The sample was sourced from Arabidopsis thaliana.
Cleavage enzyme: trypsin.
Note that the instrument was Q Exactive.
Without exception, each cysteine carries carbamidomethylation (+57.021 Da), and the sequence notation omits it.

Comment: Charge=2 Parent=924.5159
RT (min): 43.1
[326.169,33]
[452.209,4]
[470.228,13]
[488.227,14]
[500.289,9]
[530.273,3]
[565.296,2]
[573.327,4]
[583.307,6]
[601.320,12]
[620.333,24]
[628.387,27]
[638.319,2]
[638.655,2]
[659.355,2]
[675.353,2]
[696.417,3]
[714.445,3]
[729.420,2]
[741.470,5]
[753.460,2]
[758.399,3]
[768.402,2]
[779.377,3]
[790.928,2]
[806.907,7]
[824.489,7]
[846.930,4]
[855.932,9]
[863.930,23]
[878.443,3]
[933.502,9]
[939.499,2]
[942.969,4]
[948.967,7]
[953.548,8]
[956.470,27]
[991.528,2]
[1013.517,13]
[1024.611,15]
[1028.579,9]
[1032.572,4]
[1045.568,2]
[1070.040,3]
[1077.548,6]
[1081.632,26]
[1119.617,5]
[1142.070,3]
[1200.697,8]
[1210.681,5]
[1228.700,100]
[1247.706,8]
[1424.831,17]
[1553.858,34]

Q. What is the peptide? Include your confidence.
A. SLASEIKPVVGFPVEYL
Certainty: 99%

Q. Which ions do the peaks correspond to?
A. 620.333 [y5], 1119.617 [y10], 1247.706 [y11], 601.320 [b6], 729.420 [b7], 1024.611 [b10], 1081.632 [b11], 1228.700 [b12], 1424.831 [b14], 1553.858 [b15], 470.228 [b5-H2O], 583.307 [b6-H2O], 1210.681 [b12-H2O], 573.327 [a6], 500.289 [int. PVVGF]